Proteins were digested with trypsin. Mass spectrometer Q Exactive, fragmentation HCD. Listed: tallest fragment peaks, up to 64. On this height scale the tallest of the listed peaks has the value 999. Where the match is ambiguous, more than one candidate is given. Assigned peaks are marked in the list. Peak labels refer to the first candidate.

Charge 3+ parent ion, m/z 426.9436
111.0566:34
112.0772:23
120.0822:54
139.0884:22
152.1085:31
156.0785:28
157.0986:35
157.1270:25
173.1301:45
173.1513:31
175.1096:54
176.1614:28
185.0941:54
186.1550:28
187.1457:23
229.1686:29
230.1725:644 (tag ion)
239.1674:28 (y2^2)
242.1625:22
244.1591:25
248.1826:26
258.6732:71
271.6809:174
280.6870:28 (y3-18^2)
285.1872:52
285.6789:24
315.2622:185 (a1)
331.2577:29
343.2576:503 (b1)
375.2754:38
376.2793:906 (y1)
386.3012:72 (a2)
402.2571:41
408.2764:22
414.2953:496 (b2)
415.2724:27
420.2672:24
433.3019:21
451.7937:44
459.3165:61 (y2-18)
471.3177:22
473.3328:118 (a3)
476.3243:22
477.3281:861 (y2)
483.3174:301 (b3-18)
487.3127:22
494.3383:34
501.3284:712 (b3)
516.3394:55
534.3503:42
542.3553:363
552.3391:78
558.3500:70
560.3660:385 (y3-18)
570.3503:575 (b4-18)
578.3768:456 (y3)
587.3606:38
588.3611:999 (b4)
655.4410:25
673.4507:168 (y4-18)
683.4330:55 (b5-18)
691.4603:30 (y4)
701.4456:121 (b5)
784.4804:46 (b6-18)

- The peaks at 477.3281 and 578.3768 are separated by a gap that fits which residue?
  Gap: 101.0487 | Match: threonine (T) | Residue mass: 101.0477

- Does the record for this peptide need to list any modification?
  Yes; a TMT 6/10/11-plex tag on the N-terminus and a TMT 6/10/11-plex tag on K8.

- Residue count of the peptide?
  Length: 8 residues.

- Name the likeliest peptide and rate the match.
  [TMT6plex]-LASSLTTK[TMT6plex]
How sure: near certain, 99%

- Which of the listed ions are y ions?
  y1, y2, y3 and y4.